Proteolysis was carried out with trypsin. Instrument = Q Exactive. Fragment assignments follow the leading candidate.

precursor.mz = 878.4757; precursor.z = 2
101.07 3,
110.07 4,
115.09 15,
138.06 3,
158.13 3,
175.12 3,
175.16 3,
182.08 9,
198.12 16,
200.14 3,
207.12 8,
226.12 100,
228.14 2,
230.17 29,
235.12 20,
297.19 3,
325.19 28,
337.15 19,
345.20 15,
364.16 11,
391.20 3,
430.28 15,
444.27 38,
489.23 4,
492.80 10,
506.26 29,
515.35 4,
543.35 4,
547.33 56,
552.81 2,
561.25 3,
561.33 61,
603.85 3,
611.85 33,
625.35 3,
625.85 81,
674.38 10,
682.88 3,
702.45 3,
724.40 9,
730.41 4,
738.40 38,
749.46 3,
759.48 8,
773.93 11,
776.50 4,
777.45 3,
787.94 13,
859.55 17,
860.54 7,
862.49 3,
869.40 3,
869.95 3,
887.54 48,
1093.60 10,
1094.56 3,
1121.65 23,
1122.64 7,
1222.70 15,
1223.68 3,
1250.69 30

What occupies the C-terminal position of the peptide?
Y, tyrosine.

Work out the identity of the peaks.
182.08 y1 +Y; 506.26 y4 +PQV; 345.20 b1 +(+229.16)-D; 702.45 b2 +K(+229.16); 759.48 b3 +G; 887.54 b4 +Q; 492.80 b5++ +P; 1121.65 b6 +H; 561.33 b6++; 1250.69 b7 +E; 625.85 b7++; 674.38 b8++ +P; 738.40 b9++ +Q; 787.94 b10++ +V; 489.23 y4-NH3; 552.81 b6-NH3++; 859.55 a4; 1222.70 a7; 869.95 parent-NH3++; 198.12 internal QP-CO; 200.14 internal QV-CO; 207.12 internal PH-CO; 226.12 internal QP; 228.14 internal QV; 235.12 internal PH; 325.19 internal PQV; 364.16 internal PHE; 543.35 internal K(+229.16)GQ; 101.07 imm. Q; 110.07 imm. H; 230.17 cleaved tag

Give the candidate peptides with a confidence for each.
  (+229.16)-DK(+229.16)GQPHEPQVY (prob. 99%)

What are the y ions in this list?
y1 and y4.